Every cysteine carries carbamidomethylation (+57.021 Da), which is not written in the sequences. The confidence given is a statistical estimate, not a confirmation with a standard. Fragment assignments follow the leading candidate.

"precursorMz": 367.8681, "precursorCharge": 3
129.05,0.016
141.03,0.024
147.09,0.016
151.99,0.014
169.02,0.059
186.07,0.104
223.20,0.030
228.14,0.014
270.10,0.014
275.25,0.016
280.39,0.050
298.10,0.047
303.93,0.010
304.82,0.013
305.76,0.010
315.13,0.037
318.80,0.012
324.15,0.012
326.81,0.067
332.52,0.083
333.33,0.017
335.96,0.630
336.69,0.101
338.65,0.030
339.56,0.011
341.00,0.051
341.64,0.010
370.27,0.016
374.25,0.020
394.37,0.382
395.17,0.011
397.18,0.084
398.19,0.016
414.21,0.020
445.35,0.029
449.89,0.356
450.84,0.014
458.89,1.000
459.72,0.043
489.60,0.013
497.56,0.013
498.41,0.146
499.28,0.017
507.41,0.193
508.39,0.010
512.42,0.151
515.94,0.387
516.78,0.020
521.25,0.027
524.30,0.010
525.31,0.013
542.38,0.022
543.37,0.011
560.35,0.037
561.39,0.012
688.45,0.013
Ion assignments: {"169.02": "b2-17", "186.07": "b2", "223.20": "y4^2+", "298.10": "b3-17", "315.13": "b3", "394.37": "y7^2+", "397.18": "b4-17", "398.19": "b4-17 M+1", "445.35": "y4", "449.89": "y8-18^2+", "458.89": "y8^2+", "515.94": "y9^2+", "560.35": "y5", "561.39": "y5 M+1"}
Proposed peptide: ANEVQDAVKK [confident, 99%]
Modifications: none
Chemical formula: C46H80N14O17
Theoretical neutral mass: 1100.5826 Da
Explained intensity: 56%
Backbone bonds with an ion: 5 of 9
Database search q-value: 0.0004
From protein: Small ribosomal subunit protein uS5 (rpsE, Q601J7)
Protein's organism: Mesomycoplasma hyopneumoniae
Observed mass: 1100.582 Da
Order not fixed by the main ion series: V4-Q5, A7-K10

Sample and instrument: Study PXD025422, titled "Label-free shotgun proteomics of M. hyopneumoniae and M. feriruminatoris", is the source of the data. Species listed for the study: Mesomycoplasma hyopneumoniae 232 and Mycoplasma feriruminatoris. Conditions of this sample: strain: 232; material: cells; medium: Hayflick medium without glucose with 0.5% sodium pyruvate; time: 48 h growth. Proteolytic enzyme: trypsin. Which instrument and fragmentation? LTQ Orbitrap Velos and CID. MS2 resolution: low (0.5 m/z tolerance).